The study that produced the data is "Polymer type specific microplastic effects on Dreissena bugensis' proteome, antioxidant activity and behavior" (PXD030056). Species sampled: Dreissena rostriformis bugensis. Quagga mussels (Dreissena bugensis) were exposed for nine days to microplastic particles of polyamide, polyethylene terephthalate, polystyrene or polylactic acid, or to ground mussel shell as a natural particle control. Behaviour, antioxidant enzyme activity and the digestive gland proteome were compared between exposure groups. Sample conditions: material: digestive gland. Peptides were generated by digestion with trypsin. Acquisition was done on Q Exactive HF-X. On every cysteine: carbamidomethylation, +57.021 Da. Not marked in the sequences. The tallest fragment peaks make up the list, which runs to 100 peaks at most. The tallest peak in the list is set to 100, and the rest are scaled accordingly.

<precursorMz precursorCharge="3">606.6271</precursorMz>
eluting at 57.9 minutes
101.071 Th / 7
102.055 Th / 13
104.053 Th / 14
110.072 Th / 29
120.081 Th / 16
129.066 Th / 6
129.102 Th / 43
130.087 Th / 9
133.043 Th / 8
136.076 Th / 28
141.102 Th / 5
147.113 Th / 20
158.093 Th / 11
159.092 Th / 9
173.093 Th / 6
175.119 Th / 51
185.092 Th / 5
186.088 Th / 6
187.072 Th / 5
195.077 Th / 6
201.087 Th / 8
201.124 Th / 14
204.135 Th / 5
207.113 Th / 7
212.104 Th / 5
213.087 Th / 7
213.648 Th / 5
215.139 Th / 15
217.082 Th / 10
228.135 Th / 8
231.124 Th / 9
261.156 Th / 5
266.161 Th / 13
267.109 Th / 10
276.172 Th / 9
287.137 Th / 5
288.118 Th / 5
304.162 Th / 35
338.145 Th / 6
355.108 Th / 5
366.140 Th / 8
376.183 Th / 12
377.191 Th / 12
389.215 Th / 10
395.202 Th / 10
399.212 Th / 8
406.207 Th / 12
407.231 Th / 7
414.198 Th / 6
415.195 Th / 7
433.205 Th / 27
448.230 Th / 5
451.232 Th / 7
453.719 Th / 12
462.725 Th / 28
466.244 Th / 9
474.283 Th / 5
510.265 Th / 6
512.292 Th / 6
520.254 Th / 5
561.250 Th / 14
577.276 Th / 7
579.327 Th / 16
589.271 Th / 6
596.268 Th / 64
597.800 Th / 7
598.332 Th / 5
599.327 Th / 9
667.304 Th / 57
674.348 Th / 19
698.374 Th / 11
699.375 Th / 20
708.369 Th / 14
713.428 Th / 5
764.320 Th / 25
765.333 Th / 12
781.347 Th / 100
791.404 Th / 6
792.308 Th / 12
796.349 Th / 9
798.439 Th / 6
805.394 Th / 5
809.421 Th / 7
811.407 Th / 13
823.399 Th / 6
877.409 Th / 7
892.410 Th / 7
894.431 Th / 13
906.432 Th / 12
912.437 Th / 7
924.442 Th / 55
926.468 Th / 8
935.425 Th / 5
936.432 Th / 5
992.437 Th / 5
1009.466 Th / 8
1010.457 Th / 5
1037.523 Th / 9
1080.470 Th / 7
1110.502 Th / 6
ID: KHEAIETDINAYEER - 99%
Modified residues: none
Formula: C77H120N22O29
Monoisotopic mass: 1816.8592 Da
Mass error: +0.2 ppm
Cleavages seen: 13 of 14
Precursor neutral mass: 1816.859 Da
Residues whose order the peaks leave open: K1-H2
Peaks accounted for:
175.119: y(1)+ +R
304.162: y(2)+ +E
433.205: y(3)+ +E
596.268: y(4)+ +Y
667.304: y(5)+ +A
781.347: y(6)+ +N
894.431: y(7)+ +I
1009.466: y(8)+ +D
1110.502: y(9)+ +T
266.161: b(2)+ +KH
395.202: b(3)+ +E
466.244: b(4)+ +A
579.327: b(5)+ +I
708.369: b(6)+ +E
809.421: b(7)+ +T
924.442: b(8)+ +D
462.725: b(8)++
1037.523: b(9)+ +I
158.093: y(1)-NH3+
287.137: y(2)-NH3+
415.195: y(3)-H2O+
764.320: y(6)-NH3+
877.409: y(7)-NH3+
992.437: y(8)-NH3+
377.191: b(3)-H2O+
448.230: b(4)-H2O+
791.404: b(7)-H2O+
906.432: b(8)-H2O+
453.719: b(8)-H2O++
510.265: b(9)-H2O++
173.093: int(EA-CO)
186.088: int(NA)
201.087: int(EA)
217.082: int(TD)
228.135: int(IN)
267.109: int(HE)
338.145: int(HEA)
414.198: int(DINA)
451.232: int(HEAI)
102.055: Imm-E
110.072: Imm-H
136.076: Imm-Y